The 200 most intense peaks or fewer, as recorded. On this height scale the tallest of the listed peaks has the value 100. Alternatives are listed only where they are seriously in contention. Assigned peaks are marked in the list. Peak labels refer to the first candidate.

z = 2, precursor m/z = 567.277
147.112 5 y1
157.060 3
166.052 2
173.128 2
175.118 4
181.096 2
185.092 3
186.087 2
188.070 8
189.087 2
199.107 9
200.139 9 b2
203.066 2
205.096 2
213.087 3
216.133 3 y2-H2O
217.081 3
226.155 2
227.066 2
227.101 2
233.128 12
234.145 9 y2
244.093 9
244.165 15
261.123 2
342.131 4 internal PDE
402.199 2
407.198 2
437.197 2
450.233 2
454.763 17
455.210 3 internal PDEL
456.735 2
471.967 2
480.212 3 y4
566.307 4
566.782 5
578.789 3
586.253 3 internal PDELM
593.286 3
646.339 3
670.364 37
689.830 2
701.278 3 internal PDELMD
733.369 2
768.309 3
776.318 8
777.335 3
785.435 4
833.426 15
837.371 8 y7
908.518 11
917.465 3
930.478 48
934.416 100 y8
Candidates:
- AKPDELMDSK - 98%
PTMs: none; Chemical formula: C47H80N12O18S; Monoisotopic mass: 1132.5434 Da; Bonds covered: 5 of 9; Organism: Homo sapiens; Precursor neutral mass: 1132.539 Da; Termini: one end was not made by the enzyme

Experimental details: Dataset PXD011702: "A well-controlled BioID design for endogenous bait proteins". This sample is of Homo sapiens origin. The sample: strain: HCT116; material: cells; treatment: doxorubicin and biotin; dose: doxorubicin 1 µM; biotin 50 µM; time: 24 h; medium: McCoy's 5A with dialyzed FBS; extract: streptavidin enrichment of biotinylated proteins. Proteins were proteolysed with trypsin. Which instrument? Q Exactive. Note that fragments of known charge are reported as if singly charged.